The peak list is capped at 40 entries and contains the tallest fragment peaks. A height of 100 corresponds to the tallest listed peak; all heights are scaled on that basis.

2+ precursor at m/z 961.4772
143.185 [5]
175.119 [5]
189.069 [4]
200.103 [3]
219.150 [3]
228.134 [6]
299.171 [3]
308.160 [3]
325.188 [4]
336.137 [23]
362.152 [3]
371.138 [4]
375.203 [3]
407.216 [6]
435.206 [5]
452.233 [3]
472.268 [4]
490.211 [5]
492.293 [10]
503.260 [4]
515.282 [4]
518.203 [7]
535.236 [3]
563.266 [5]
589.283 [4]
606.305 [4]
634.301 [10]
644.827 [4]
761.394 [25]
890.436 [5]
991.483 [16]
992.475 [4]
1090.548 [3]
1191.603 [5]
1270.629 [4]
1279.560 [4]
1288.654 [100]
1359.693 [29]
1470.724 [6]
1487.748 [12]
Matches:
#1 MGFVQAPTVTEPGDFAVR, very high
Modified residues: none
Elemental formula: C86H132N22O26S
Calculated monoisotopic mass: 1920.9404 Da
Matched intensity: 79%
Protein match: Transcription-repair-coupling factor (mfd, A1B8N3)
Position in protein: 142-159
Protein's organism: Paracoccus denitrificans
Order taken from the database: M1-G2, P12-D14, F15-V17
Fragment matches:
143.185 [5] (unknown)
175.119 [5] (y1)
189.069 [4] (b2)
200.103 [3] (internal-QA)
219.150 [3] (unknown)
228.134 [6] (internal-VQ)
299.171 [3] (internal-VQA)
308.160 [3] (unknown)
325.188 [4] (unknown)
336.137 [23] (b3)
362.152 [3] (unknown)
371.138 [4] (unknown)
375.203 [3] (internal-FVQ)
407.216 [6] (unknown)
435.206 [5] (b4)
452.233 [3] (unknown)
472.268 [4] (unknown)
490.211 [5] (unknown)
492.293 [10] (y4)
503.260 [4] (unknown)
515.282 [4] (unknown)
518.203 [7] (unknown)
535.236 [3] (unknown)
563.266 [5] (b5)
589.283 [4] (unknown)
606.305 [4] (a6)
634.301 [10] (b6)
644.827 [4] (y12 2+)
761.394 [25] (y7)
890.436 [5] (y8)
991.483 [16] (y9)
992.475 [4] (unknown)
1090.548 [3] (y10)
1191.603 [5] (y11)
1270.629 [4] (unknown)
1279.560 [4] (unknown)
1288.654 [100] (y12)
1359.693 [29] (y13)
1470.724 [6] (y14-NH3)
1487.748 [12] (y14)

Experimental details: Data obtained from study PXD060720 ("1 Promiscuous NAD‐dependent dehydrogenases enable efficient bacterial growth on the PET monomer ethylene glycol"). Sample: Paracoccus denitrificans SD1. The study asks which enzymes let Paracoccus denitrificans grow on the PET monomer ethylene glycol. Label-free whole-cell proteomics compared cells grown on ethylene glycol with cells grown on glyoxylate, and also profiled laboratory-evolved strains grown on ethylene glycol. The sample: material: cells. The protein sample was treated with trypsin for digestion. Fragment spectra were generated by HCD and measured on Orbitrap Exploris 480.